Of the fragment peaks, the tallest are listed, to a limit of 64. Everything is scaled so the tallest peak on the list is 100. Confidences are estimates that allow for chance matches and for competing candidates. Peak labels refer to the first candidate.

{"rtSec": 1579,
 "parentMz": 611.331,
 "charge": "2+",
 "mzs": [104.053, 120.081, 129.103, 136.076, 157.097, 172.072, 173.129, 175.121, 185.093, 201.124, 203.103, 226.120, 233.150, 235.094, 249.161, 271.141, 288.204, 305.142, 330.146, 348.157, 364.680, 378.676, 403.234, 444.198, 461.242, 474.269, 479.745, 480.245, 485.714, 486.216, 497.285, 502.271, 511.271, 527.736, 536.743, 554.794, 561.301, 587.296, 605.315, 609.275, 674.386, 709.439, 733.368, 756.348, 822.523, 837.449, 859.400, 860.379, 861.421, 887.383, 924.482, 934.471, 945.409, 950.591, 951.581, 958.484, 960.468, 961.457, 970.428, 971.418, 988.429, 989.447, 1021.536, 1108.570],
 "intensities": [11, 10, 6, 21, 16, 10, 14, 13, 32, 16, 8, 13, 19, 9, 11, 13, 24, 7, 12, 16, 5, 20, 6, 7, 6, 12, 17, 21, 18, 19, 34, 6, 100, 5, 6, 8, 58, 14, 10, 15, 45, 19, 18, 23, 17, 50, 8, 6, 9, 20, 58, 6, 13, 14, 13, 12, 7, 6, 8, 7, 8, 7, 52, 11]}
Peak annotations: 175.12: y1 +R, 403.23: y3 +VE, 474.27: y4 +A, 561.30: y5 +S, 674.39: y6 +L, 837.45: y7 +Y, 924.48: y8 +S, 1021.54: y9 +P, 511.27: y9++, 1108.57: y10 +S, 201.12: b2 +IS, 502.27: y9-H2O++, 173.13: a2, 157.10: int(SP-CO), 185.09: int(SP), 330.15: int(PSY-H2O), 348.16: int(PSY), 461.24: int(PSYL), 136.08: Imm-Y
Likeliest peptide: ISPSYLSAVER [99%]
Molecular formula: C54H88N14O18
Monoisotopic mass: 1220.6401 Da
Share of listed intensity explained: 49%
Cleavages seen: 9 of 10
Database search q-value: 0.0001
Order taken from the database: V9-E10

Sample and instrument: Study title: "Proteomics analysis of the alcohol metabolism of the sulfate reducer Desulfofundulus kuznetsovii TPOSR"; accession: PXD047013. Biological source: Desulfofundulus sp. TPOSR. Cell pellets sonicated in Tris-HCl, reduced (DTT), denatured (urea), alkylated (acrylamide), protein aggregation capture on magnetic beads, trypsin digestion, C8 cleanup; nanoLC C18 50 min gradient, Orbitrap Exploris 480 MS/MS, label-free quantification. The sample: strain: TPOSR (DSM 110707); genome: GCF_011393055.1; material: cells; treatment: lactate (20 mM) as electron donor; time: mid-exponential phase. The digesting enzyme was trypsin. The mass spectrometer used was Orbitrap Exploris 480, with HCD as the fragmentation method.